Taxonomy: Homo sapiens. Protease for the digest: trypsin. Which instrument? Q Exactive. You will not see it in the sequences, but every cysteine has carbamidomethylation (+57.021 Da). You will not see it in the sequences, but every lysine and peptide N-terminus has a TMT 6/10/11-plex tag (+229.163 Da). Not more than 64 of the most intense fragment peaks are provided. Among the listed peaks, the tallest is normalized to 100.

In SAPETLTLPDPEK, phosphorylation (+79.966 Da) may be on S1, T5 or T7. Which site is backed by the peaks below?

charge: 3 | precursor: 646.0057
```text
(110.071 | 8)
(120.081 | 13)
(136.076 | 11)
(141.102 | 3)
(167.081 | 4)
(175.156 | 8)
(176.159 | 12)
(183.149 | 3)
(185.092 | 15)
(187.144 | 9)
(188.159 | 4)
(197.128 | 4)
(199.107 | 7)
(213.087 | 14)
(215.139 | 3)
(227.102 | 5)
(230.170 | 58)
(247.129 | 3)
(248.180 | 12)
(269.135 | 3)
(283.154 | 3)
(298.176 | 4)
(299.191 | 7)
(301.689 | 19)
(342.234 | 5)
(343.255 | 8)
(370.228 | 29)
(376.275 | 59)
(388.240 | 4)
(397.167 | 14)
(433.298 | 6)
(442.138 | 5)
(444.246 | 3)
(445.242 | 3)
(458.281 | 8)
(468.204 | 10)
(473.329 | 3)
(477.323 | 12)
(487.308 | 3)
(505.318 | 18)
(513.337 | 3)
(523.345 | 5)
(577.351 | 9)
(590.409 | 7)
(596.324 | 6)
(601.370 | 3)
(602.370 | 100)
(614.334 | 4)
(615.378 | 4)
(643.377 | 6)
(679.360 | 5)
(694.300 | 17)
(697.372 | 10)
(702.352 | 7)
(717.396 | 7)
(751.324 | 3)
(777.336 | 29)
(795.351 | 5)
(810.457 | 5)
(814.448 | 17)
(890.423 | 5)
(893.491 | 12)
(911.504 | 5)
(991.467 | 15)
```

Take b1+ at 397.167, b2+ at 468.204 and b4+ at 694.300: this evidence fits S1 and not T5. What is seen for b1+ at 397.167, b2+ at 468.204 and b4+ at 694.300 fits S1 and does not fit T7. Site: S1. Peptide: S[Phospho]APETLTLPDPEK.

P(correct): 99%
Annotation: 376.275 is y1+, 505.318 is y2+, 602.370 is y3+, 301.689 is y3++, 717.396 is y4+, 814.448 is y5+, 397.167 is b1+, 468.204 is b2+, 694.300 is b4+, 795.351 is b5+, 487.308 is y2-H2O+, 370.228 is b2-H3PO4+, 596.324 is b4-H3PO4+, 697.372 is b5-H3PO4+, 777.336 is b5-H2O+, 810.457 is b6-H3PO4+, 890.423 is b6-H2O+, 911.504 is b7-H3PO4+, 991.467 is b7-H2O+, 185.092 is internal-PD-CO, 187.144 is internal-TL-CO, 197.128 is internal-TL-H2O, 199.107 is internal-PE-CO, 213.087 is internal-PD, 215.139 is internal-TL, 227.102 is internal-PE, 230.170 is whole tag